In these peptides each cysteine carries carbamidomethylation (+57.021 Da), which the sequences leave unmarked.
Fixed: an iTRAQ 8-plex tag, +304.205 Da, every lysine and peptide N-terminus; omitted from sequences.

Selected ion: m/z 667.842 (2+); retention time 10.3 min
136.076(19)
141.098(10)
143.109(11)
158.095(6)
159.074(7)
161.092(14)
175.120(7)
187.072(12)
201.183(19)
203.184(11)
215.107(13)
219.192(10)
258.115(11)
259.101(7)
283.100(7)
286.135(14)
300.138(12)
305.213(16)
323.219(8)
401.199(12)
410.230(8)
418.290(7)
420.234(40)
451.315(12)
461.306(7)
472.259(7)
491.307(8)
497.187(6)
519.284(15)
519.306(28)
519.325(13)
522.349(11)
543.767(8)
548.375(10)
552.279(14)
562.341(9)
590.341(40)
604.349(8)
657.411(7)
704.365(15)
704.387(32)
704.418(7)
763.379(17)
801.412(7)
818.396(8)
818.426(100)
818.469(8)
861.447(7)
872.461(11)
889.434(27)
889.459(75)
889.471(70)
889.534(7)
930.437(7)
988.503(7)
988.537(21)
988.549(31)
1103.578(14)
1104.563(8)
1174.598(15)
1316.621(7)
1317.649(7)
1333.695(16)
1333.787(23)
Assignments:
mz,ion
161.092,y2
420.234,b1
519.306,b2
590.341,b3
704.387,b4
818.426,b5
889.471,b6
988.537,b7
1103.578,b8
1174.598,b9
801.412,b5-NH3
491.307,a2
562.341,a3
305.213,whole tag
Assignment: DVANNAVDAAA
Confidence in the match: secure
Lower-ranked matches: none close
Elemental formula: C48[13C]7H91N16[15N]O21 | Bond coverage: 9 of 10 | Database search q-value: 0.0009 | Order not fixed by the main ion series: none

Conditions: Organism: Arachis hypogaea. Recorded for this sample: run type: fraction series; material: shell; extract: high-pH reversed-phase peptide fraction; itraq channels: mixed treatment conditions. For digestion, trypsin was used. The mass spectrometer was TripleTOF 5600.